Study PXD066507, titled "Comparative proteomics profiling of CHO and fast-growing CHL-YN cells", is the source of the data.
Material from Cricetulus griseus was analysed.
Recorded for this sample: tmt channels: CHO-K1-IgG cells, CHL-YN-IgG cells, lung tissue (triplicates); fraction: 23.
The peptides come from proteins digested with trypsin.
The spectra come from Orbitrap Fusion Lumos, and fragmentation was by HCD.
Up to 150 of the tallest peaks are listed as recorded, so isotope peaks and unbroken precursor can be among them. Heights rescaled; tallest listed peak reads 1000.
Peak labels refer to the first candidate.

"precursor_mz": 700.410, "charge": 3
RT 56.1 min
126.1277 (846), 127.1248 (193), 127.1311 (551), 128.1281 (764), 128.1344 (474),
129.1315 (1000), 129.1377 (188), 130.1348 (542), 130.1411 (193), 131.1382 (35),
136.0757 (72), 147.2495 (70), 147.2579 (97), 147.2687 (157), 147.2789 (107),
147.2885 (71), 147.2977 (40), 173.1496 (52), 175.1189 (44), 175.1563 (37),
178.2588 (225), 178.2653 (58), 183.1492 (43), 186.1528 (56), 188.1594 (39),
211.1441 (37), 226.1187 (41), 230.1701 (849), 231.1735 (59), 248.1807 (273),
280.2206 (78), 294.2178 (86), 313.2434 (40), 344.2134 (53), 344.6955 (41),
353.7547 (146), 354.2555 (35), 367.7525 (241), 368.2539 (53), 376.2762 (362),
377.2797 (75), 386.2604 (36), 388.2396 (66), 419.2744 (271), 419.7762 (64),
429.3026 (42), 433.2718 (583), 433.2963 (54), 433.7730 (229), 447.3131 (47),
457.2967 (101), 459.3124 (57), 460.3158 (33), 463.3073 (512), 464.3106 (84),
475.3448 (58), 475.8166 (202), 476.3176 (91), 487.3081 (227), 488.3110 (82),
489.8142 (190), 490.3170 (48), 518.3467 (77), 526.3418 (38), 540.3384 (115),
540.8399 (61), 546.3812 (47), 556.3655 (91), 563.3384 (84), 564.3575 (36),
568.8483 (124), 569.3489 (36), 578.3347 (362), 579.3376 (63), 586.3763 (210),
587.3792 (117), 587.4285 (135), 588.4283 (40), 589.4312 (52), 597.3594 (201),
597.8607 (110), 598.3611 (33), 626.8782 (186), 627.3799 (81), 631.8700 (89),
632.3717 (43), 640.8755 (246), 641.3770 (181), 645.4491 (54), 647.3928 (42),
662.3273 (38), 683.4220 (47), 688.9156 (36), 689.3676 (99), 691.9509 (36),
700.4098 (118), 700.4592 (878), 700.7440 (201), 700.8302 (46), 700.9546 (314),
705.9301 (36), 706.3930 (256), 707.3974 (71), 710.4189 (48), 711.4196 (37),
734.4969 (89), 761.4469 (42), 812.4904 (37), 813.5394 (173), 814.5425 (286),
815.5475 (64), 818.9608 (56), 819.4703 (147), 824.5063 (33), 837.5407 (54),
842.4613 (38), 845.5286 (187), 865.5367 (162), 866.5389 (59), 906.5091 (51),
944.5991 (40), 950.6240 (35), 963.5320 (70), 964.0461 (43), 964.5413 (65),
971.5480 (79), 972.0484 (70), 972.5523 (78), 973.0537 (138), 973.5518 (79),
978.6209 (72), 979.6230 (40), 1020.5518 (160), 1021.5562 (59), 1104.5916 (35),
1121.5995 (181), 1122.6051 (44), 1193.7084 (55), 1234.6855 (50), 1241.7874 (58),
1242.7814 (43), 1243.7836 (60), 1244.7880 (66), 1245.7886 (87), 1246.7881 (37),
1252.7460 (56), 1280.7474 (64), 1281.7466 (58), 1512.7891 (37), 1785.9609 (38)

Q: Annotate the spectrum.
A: [(129.1315, "tag reporter"), (230.1701, "tag ion"), (126.1277, "tag reporter"), (128.1281, "tag reporter"), (433.2718, "b3++"), (127.1311, "tag reporter"), (130.1348, "tag reporter"), (463.3073, "y2"), (128.1344, "tag reporter"), (376.2762, "y1"), (578.3347, "y3"), (706.3930, "y4"), (640.8755, "b8++"), (367.7525, "b2++"), (433.7730, "b3++ isotope"), (700.7440, "precursor+++ isotope"), (597.3594, "b7++"), (130.1411, "tag reporter"), (127.1248, "tag reporter"), (489.8142, "b4++"), (129.1377, "tag reporter"), (641.3770, "b8++ isotope"), (1121.5995, "y9"), (865.5367, "b3"), (1020.5518, "y8"), (819.4703, "y5"), (587.4285, "b1"), (568.8483, "b6++"), (700.4098, "precursor+++"), (540.3384, "b5++"), (597.8607, "b7++ isotope"), (689.3676, "y4-NH3"), (734.4969, "b2"), (631.8700, "b8-H2O++"), (294.2178, "b1++"), (464.3106, "y2 isotope"), (377.2797, "y1 isotope"), (978.6209, "b4"), (707.3974, "y4 isotope"), (963.5320, "y7"), (964.5413, "y7 isotope"), (1280.7474, "b8"), (579.3376, "y3 isotope"), (540.8399, "b5++ isotope"), (1021.5562, "y8 isotope"), (231.1735, "tag ion isotope"), (866.5389, "b3 isotope"), (1281.7466, "b8 isotope"), (1252.7460, "a8"), (818.9608, "b11++"), (1193.7084, "b7"), (837.5407, "a3"), (368.2539, "b2++ isotope"), (906.5091, "y6"), (1234.6855, "y10"), (490.3170, "b4++ isotope"), (1122.6051, "y9 isotope"), (632.3717, "b8-H2O++ isotope"), (761.4469, "b10++"), (344.6955, "y4-H2O++"), (979.6230, "b4 isotope"), (588.4283, "b1 isotope"), (1512.7891, "y12"), (569.3489, "b6++ isotope"), (131.1382, "tag reporter"), (950.6240, "a4"), (598.3611, "b7++ 2nd isotope")]

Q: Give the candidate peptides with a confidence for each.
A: [TMT6plex]-K[TMT6plex]FMITGGSLQDSK[TMT6plex]
Estimated confidence: firm

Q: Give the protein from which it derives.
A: Deoxyribonuclease TATDN1 (A0A8C2LS11), residues 47 to 59; number of other genes with the same peptide: 2.

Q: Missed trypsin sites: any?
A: The peptide has 1, after K1.

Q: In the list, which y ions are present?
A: y1, y2, y3, y4, y5, y6, y7, y8, y9, y10 and y12.